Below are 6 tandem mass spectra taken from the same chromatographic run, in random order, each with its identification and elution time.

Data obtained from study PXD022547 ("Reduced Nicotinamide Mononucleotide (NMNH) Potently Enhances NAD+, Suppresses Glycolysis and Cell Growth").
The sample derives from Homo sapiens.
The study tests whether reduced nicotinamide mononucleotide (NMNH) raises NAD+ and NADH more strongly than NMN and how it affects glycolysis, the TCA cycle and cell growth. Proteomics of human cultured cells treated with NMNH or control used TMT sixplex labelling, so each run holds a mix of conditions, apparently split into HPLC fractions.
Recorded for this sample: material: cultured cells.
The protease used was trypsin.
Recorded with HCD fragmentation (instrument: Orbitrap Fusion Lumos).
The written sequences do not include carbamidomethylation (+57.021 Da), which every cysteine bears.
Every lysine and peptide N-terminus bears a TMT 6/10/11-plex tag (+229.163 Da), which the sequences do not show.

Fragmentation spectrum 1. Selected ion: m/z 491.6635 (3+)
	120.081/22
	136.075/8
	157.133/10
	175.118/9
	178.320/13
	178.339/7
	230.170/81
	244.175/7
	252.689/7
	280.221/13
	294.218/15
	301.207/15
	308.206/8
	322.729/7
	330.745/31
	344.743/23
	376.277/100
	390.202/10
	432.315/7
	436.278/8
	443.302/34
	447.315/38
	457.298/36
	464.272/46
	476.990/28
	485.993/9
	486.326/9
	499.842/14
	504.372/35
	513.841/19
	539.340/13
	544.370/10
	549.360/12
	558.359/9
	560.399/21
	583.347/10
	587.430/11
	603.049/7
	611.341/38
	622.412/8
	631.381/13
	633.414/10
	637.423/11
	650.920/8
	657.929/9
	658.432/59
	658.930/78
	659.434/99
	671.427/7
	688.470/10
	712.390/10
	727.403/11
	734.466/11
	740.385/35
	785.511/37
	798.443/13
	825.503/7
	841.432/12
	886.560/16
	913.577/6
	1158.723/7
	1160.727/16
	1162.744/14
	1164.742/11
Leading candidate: KTPQLAK
Estimated confidence: confident
Fragment annotation:
m/z 230.170: cleaved tag
m/z 294.218: b1++
m/z 344.743: b2++
m/z 376.277: y1
m/z 447.315: y2
m/z 457.298: b4++
m/z 485.993: p-NH3+++
m/z 486.326: p-NH3+++ iso1
m/z 513.841: b5++
m/z 549.360: b6++
m/z 560.399: y3
m/z 587.430: b1
m/z 671.427: y4-NH3
m/z 785.511: y5
m/z 886.560: y6
tR = 31.9 min

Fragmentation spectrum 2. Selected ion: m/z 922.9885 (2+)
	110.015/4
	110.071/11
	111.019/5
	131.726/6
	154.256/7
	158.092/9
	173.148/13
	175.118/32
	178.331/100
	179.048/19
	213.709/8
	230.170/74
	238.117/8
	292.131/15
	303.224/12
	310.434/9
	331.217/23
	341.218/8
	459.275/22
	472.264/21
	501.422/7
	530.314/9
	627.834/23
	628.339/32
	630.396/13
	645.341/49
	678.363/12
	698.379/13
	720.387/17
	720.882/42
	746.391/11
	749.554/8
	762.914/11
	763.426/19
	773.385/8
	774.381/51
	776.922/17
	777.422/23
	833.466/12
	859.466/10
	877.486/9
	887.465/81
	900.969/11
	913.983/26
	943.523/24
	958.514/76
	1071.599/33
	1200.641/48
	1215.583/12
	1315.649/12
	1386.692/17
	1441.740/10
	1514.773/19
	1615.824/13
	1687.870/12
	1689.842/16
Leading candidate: TQADELPACLLSAAR
Estimated confidence: confident
Fragment annotation:
m/z 158.092: y1-NH3
m/z 175.118: y1
m/z 230.170: cleaved tag
m/z 303.224: a1
m/z 331.217: b1
m/z 459.275: b2
m/z 530.314: b3
m/z 630.396: y6
m/z 645.341: b4
m/z 746.391: a5
m/z 773.385: y7-NH3
m/z 774.381: b5
m/z 859.466: a6
m/z 887.465: b6
m/z 913.983: p-H2O++
m/z 958.514: y9
m/z 1071.599: y10
m/z 1200.641: y11
m/z 1215.583: b9
m/z 1315.649: y12
m/z 1386.692: y13
m/z 1441.740: b11
m/z 1514.773: y14
tR = 69.8 min

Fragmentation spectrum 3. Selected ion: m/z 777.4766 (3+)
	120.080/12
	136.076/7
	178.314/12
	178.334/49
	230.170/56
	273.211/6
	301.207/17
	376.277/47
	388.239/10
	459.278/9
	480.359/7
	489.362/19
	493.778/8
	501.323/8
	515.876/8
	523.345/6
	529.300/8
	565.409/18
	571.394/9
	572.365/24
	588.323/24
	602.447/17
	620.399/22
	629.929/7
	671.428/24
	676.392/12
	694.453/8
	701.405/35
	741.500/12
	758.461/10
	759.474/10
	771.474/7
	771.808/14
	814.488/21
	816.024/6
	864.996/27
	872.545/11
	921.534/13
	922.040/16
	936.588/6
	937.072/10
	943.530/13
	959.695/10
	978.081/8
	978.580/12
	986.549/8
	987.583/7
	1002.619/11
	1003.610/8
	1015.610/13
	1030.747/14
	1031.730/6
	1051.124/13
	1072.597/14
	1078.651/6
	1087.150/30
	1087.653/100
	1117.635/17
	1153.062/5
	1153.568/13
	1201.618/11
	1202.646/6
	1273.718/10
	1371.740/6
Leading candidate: ASAELIEEEVAKLLK
Estimated confidence: confident
Fragment annotation:
m/z 230.170: cleaved tag
m/z 273.211: a1
m/z 301.207: b1
m/z 376.277: y1
m/z 388.239: b2
m/z 459.278: b3
m/z 480.359: y4++
m/z 489.362: y2
m/z 515.876: y5++
m/z 565.409: y6++
m/z 588.323: b4
m/z 602.447: y3
m/z 629.929: y7++
m/z 694.453: y8++
m/z 701.405: b5
m/z 771.474: p-H2O+++
m/z 771.808: p-NH3+++
m/z 814.488: b6
m/z 864.996: b12++
m/z 921.534: b13++
m/z 922.040: b13++ iso1
m/z 936.588: y12++
m/z 943.530: b7
m/z 959.695: y4
m/z 978.081: b14++
m/z 978.580: b14++ iso1
m/z 1015.610: y14++
m/z 1030.747: y5
m/z 1201.618: b9
m/z 1371.740: b11
Probably co-isolated: GLTAVSNNAGVDNFGLGLLLR (3+), giving b3 501.323, y5 571.394, b4 572.365, b5 671.428, y7 741.500, b6 758.461, b8 986.549, y9 1002.619, y10 1117.635
tR = 100.8 min

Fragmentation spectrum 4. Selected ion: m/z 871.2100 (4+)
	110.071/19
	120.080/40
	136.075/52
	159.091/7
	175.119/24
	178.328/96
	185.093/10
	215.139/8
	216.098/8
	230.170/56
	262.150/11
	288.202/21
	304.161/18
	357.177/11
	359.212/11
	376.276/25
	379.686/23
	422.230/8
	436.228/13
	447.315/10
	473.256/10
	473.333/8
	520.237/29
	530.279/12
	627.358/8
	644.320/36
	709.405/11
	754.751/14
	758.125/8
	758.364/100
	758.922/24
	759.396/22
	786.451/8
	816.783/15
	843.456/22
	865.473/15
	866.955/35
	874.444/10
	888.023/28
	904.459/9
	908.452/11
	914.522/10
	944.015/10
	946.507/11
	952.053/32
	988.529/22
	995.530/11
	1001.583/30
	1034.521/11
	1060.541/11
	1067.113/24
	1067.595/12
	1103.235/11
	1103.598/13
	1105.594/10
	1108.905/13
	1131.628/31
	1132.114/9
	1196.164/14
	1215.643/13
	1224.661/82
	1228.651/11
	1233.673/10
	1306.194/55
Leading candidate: EGGGNNLYGEEMVQALKQLKDSEER
Estimated confidence: confident
Fragment annotation:
m/z 136.075: Imm-Y
m/z 175.119: y1
m/z 230.170: cleaved tag
m/z 304.161: y2
m/z 359.212: b1
m/z 473.256: b3
m/z 520.237: y4
m/z 530.279: b4
m/z 644.320: b5
m/z 754.751: y15+++
m/z 758.364: b6
m/z 816.783: y17+++
m/z 866.955: p-NH3++++
m/z 888.023: y11++
m/z 952.053: y12++
m/z 1001.583: y13++
m/z 1034.521: b8
m/z 1067.113: y14++
m/z 1103.235: b24+++
m/z 1105.594: y7
m/z 1131.628: y15++
m/z 1196.164: y16++
m/z 1215.643: y8-H2O
m/z 1224.661: y17++
m/z 1233.673: y8
m/z 1306.194: y18++
tR = 81.4 min

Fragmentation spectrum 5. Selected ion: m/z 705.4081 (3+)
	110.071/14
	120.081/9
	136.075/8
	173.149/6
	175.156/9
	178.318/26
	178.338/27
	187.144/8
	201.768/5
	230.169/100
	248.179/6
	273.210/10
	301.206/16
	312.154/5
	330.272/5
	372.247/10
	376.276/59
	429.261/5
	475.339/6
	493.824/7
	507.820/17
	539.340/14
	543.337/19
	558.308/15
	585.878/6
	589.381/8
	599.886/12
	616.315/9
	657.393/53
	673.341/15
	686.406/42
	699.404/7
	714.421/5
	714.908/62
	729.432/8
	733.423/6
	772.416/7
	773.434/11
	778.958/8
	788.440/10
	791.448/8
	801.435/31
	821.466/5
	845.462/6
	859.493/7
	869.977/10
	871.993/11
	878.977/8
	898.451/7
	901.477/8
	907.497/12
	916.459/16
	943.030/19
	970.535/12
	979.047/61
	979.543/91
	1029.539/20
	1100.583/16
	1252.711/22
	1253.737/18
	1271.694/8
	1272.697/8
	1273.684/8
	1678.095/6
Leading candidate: AAGEVKALDDFYK
Estimated confidence: confident
Fragment annotation:
m/z 120.081: Imm-F
m/z 136.075: Imm-Y
m/z 230.169: cleaved tag
m/z 273.210: a1
m/z 301.206: b1
m/z 372.247: b2
m/z 376.276: y1
m/z 429.261: b3
m/z 507.820: b6++
m/z 539.340: y2
m/z 543.337: b7++
m/z 558.308: b4
m/z 599.886: b8++
m/z 657.393: b9++
m/z 686.406: y3
m/z 699.404: p-H2O+++
m/z 714.908: b10++
m/z 729.432: y8++
m/z 778.958: y9++
m/z 788.440: b11++
m/z 801.435: y4
m/z 869.977: b12++
m/z 871.993: y11++
m/z 898.451: y5-H2O
m/z 907.497: y12++
m/z 916.459: y5
m/z 1029.539: y6
m/z 1100.583: y7
tR = 60.8 min

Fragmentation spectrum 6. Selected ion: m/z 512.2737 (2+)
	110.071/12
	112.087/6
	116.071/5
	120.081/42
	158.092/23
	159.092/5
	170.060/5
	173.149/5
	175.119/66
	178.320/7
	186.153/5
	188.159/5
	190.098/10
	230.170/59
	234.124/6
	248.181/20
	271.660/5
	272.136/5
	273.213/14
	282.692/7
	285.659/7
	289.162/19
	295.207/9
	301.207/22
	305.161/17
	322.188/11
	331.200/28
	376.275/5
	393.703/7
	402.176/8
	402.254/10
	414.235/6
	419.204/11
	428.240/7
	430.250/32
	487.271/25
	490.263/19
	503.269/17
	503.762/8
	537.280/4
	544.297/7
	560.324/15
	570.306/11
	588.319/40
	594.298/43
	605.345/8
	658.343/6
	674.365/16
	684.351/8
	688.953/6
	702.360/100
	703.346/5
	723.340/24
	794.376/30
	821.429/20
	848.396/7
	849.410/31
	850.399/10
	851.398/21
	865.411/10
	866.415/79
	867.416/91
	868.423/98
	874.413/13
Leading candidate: AEGTNFR
Estimated confidence: confident
Fragment annotation:
m/z 112.087: Imm-R-NH3
m/z 120.081: Imm-F
m/z 158.092: y1-NH3
m/z 175.119: y1
m/z 230.170: cleaved tag
m/z 273.213: a1
m/z 301.207: b1
m/z 305.161: y2-NH3
m/z 322.188: y2
m/z 402.254: a2
m/z 419.204: y3-NH3
m/z 430.250: b2
m/z 487.271: b3
m/z 503.269: p-H2O++
m/z 503.762: p-NH3++
m/z 537.280: y4
m/z 560.324: a4
m/z 570.306: b4-H2O
m/z 588.319: b4
m/z 594.298: y5
m/z 674.365: a5
m/z 684.351: b5-H2O
m/z 702.360: b5
m/z 723.340: y6
tR = 23.0 min